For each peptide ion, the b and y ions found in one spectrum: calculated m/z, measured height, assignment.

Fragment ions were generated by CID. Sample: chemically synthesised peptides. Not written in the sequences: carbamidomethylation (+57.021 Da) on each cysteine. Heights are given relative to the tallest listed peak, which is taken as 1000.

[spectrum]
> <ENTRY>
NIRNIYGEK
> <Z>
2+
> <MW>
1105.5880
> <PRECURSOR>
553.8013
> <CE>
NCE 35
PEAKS
[228.134,24] [b2]
[276.155,56] [y2]
[305.166,3] [y5 2+]
[306.185,7] [b5 2+]
[333.177,323] [y3]
[362.187,3] [y6 2+]
[384.235,72] [b3]
[416.227,12] [b7 2+]
[440.238,49] [y7 2+]
[480.749,26] [b8 2+]
[496.240,418] [y4]
[498.278,95] [b4]
[609.324,48] [y5]
[611.362,362] [b5]
[723.367,135] [y6]
[774.426,707] [b6]
[831.447,405] [b7]
[879.468,145] [y7]
[960.490,1000] [b8]
[992.552,4] [y8]

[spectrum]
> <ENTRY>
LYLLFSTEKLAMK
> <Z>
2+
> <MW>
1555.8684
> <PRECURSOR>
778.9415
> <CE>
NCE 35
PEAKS
[277.155,290] [b2]
[278.153,77] [y2]
[349.190,60] [y3]
[360.210,8] [y6 2+]
[390.239,320] [b3]
[454.250,17] [y8 2+]
[462.274,141] [y4]
[503.323,96] [b4]
[527.784,100] [y9 2+]
[548.308,17] [b9 2+]
[584.326,216] [y10 2+]
[590.369,148] [y5]
[640.868,723] [y11 2+]
[650.391,110] [b5]
[705.889,43] [b12 2+]
[719.412,127] [y6]
[722.399,264] [y12 2+]
[737.423,27] [b6]
[820.460,211] [y7]
[838.471,14] [b7]
[907.492,705] [y8]
[967.513,59] [b8]
[1054.560,1000] [y9]
[1095.609,31] [b9]
[1167.644,384] [y10]
[1208.693,118] [b10]
[1279.730,193] [b11]
[1280.728,288] [y11]
[1410.770,132] [b12]
[1443.792,5] [y12]

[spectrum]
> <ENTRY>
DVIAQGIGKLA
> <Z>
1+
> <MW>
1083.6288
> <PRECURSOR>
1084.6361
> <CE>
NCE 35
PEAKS
[328.187,13] [b3]
[331.234,8] [y3]
[388.255,40] [y4]
[399.224,31] [b4]
[501.340,19] [y5]
[527.282,17] [b5]
[558.361,91] [y6]
[584.304,204] [b6]
[686.420,20] [y7]
[697.388,198] [b7]
[754.409,77] [b8]
[757.457,137] [y8]
[870.541,47] [y9]
[882.504,77] [b9]
[969.609,77] [y10]
[995.588,1000] [b10]

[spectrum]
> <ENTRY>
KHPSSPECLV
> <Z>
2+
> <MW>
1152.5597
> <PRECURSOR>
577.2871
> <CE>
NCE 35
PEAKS
[231.170,237] [y2]
[266.161,93] [b2]
[269.143,1] [b5 2+]
[363.214,18] [b3]
[382.190,4] [b7 2+]
[391.201,38] [y3]
[450.246,48] [b4]
[462.206,97] [b8 2+]
[513.240,13] [y9 2+]
[518.748,1000] [b9 2+]
[520.244,33] [y4]
[537.278,118] [b5]
[617.296,149] [y5]
[634.331,7] [b6]
[704.328,86] [y6]
[763.373,69] [b7]
[791.360,16] [y7]
[888.413,372] [y8]
[923.404,97] [b8]
[1025.472,12] [y9]
[1036.488,28] [b9]

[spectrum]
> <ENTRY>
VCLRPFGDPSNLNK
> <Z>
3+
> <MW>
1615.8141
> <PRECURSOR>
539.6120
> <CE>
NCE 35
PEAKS
[260.106,95] [b2]
[261.156,20] [y2]
[265.149,5] [b4 2+]
[288.161,2] [y5 2+]
[313.676,4] [b5 2+]
[336.687,120] [y6 2+]
[373.190,36] [b3]
[374.240,9] [y3]
[387.210,12] [b6 2+]
[394.201,15] [y7 2+]
[415.721,10] [b7 2+]
[422.712,4] [y8 2+]
[473.234,99] [b8 2+]
[488.283,13] [y4]
[496.246,7] [y9 2+]
[529.292,27] [b4]
[544.772,3] [y10 2+]
[565.277,8] [b10 2+]
[575.315,28] [y5]
[622.823,82] [y11 2+]
[626.344,3] [b5]
[672.367,210] [y6]
[679.365,1000] [y12 2+]
[735.862,13] [b13 2+]
[759.380,369] [y13 2+]
[773.413,7] [b6]
[787.394,6] [y7]
[830.434,11] [b7]
[844.416,15] [y8]
[945.461,58] [b8]
[991.484,3] [y9]
[1088.537,8] [y10]
[1129.546,1] [b10]
[1243.589,1] [b11]
[1244.638,1] [y11]
[1357.722,1] [y12]

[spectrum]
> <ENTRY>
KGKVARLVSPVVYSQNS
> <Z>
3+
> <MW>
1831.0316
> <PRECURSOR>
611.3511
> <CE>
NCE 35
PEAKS
[186.124,5] [b2]
[207.147,2] [b4 2+]
[220.093,51] [y2]
[314.219,24] [b3]
[320.716,6] [b6 2+]
[348.151,23] [y3]
[377.258,5] [b7 2+]
[413.287,5] [b4]
[426.793,56] [b8 2+]
[435.183,130] [y4]
[470.309,58] [b9 2+]
[484.324,8] [b5]
[518.835,15] [b10 2+]
[568.369,11] [b11 2+]
[598.247,104] [y5]
[617.903,515] [b12 2+]
[640.425,5] [b6]
[697.315,69] [y6]
[699.435,882] [b13 2+]
[710.383,6] [y13 2+]
[742.951,394] [b14 2+]
[753.509,6] [b7]
[759.917,9] [y14 2+]
[796.384,11] [y7]
[806.980,1000] [b15 2+]
[823.965,8] [y15 2+]
[852.476,75] [y16 2+]
[852.578,75] [b8]
[864.002,160] [b16 2+]
[893.436,15] [y8]
[939.610,8] [b9]
[980.468,10] [y9]
[1036.663,1] [b10]
[1135.731,3] [b11]
[1192.621,1] [y11]
[1234.799,2] [b12]
[1484.895,1] [b14]